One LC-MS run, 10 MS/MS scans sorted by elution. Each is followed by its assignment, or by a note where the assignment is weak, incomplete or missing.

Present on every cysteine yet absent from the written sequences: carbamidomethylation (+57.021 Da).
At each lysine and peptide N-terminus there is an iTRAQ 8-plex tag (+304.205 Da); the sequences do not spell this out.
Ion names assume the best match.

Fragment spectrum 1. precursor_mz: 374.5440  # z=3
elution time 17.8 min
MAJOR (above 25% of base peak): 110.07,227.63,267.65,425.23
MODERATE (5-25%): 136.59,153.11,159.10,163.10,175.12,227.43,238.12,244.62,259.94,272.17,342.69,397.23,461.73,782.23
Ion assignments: no assignments
Candidate sequences: unassigned
Observed mass: 1120.610 Da

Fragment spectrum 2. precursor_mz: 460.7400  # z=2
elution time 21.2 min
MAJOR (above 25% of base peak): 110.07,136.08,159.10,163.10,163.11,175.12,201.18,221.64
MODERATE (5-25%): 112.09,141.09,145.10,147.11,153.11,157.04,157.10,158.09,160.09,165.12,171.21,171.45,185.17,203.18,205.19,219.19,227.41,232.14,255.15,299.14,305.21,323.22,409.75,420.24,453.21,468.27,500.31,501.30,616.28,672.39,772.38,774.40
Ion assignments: no assignments
Candidate sequences: no peptide assigned
Observed mass: 919.465 Da

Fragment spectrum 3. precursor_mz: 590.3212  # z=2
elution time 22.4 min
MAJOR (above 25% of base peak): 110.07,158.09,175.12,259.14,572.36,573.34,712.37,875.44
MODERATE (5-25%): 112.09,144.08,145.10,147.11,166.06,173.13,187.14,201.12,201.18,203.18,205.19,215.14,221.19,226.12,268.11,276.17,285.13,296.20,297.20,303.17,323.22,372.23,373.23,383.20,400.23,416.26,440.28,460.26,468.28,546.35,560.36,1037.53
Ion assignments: imm R-NH3 = 112.09, y(1)-NH3+ = 158.09, y(1)+ = 175.12, int PGA = 226.12, y(3)+ = 303.17, y(4)-NH3+ = 383.20, y(4)+ = 400.23, a(1)+ = 440.28, b(1)+ = 468.28, y(7)+ = 712.37
Candidate sequences:
1. YPQSPGAR [moderate]
Observed mass: 1178.628 Da

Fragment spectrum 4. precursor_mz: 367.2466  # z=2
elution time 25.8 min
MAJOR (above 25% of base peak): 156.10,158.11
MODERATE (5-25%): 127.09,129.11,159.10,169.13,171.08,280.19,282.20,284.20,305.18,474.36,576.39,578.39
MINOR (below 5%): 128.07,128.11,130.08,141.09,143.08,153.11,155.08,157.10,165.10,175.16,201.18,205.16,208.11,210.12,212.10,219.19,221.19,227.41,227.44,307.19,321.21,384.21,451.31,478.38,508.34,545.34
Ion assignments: no assignments
Candidate sequences: not identified
Observed mass: 732.479 Da

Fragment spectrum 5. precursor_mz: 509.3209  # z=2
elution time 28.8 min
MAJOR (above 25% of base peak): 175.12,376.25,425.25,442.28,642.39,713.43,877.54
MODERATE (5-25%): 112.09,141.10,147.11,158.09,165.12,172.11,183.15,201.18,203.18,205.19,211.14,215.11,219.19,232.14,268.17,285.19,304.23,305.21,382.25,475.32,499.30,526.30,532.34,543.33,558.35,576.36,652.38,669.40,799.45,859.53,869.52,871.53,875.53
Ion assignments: imm R-NH3 = 112.09, y(1)-NH3+ = 158.09, y(1)+ = 175.12, int PL-CO = 183.15, int PL = 211.14, y(2)-NH3+ = 215.11, y(2)+ = 232.14, int PLG = 268.17, b(1)+ = 376.25, y(4)-NH3+ = 425.25, y(4)+ = 442.28, b(2)+ = 475.32, y(5)-NH3+ = 526.30, y(5)+ = 543.33, b(3)-H2O+ = 558.35, b(3)+ = 576.36, y(6)+ = 642.39
Candidate sequences:
1. AVTPLGR [moderate]
Observed mass: 1016.627 Da

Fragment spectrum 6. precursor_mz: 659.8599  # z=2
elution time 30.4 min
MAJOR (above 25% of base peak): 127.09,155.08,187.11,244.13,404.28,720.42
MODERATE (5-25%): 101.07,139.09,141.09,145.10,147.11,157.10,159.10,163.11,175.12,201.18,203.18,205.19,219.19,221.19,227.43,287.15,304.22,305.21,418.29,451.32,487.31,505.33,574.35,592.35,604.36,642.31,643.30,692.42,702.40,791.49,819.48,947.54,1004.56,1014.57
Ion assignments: imm Q = 101.07, int GP-CO = 127.09, int GP = 155.08, y(2)+ = 187.11, y(3)+ = 244.13, cleaved tag = 305.21, b(1)+ = 404.28, b(2)-H2O+ = 487.31, b(2)+ = 505.33, b(3)-H2O+ = 574.35, b(3)+ = 592.35, a(4)+ = 692.42, b(4)-H2O+ = 702.40, b(4)+ = 720.42, a(5)+ = 791.49, b(5)+ = 819.48, b(6)+ = 947.54, b(7)+ = 1004.56
Candidate sequences:
1. VTSQVQGAGPA [high]
Observed mass: 1317.705 Da

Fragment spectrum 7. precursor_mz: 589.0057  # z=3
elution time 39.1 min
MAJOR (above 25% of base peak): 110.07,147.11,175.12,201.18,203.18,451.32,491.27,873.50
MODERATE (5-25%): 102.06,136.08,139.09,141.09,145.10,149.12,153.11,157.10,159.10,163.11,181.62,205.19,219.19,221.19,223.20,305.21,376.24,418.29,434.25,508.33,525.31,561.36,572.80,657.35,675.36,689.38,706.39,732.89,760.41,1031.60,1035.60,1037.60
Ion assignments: imm E = 102.06, imm H = 110.07, b(1)+ = 376.24, y(1)+ = 451.32, b(2)+ = 491.27, b(4)-H2O+ = 657.35, b(4)+ = 675.36
Candidate sequences:
1. ADPSHFELLK [low]
Observed mass: 1763.995 Da

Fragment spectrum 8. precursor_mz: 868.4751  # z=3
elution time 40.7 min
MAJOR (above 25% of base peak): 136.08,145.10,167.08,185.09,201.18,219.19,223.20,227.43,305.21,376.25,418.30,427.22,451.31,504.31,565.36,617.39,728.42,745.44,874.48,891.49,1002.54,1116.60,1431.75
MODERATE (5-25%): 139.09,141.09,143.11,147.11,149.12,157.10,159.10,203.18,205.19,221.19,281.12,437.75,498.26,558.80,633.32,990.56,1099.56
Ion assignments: imm Y = 136.08, int PS-CO = 157.10, int PS-H2O = 167.08, int PS = 185.09, cleaved tag = 305.21, b(1)+ = 376.25, int PSIE = 427.22, y(1)+ = 451.31, b(2)+ = 504.31, y(2)+ = 565.36, b(3)+ = 617.39, y(3)+ = 728.42, b(4)+ = 745.44, b(5)+ = 874.48, y(4)+ = 891.49, y(5)+ = 990.56, b(6)+ = 1002.54, b(7)-NH3+ = 1099.56, b(7)+ = 1116.60
Candidate sequences:
1. AQIQEQNPSIEAVYYNK [high]
Observed mass: 2602.403 Da

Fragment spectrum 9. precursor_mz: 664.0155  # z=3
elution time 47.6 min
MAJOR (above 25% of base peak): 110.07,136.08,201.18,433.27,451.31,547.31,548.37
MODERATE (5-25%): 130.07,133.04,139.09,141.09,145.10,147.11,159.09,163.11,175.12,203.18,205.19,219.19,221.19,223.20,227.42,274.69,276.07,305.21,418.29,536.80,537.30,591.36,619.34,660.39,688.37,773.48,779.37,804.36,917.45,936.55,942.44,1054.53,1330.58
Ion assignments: imm H = 110.07, imm Y = 136.08, imm W = 159.09, y(1)+ = 175.12, cleaved tag = 305.21, b(1)+ = 433.27, b(6)++ = 537.30, b(2)+ = 547.31, b(3)+ = 660.39, b(4)+ = 773.48, y(12)++ = 779.37, y(6)+ = 804.36, y(7)+ = 917.45, b(5)+ = 936.55
Candidate sequences:
1. QNILYHLGEEWQR [high]
Observed mass: 1989.025 Da

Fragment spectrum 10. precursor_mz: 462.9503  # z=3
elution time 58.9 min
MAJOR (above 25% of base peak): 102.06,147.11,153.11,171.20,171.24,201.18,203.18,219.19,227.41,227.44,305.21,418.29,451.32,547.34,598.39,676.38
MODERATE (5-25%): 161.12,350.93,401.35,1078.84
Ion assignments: no assignments
Candidate sequences: no reliable match
Observed mass: 1385.829 Da

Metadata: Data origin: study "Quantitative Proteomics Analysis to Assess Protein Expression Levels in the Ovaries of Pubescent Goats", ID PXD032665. The sample was sourced from Capra hircus. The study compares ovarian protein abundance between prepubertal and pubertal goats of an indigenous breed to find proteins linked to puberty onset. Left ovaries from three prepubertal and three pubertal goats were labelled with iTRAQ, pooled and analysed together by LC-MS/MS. Experimental condition: strain: Anhui white goat; material: ovary; itraq mix: prepubertal and pubertal ovaries. Protease for the digest: trypsin. MS used: Q Exactive HF.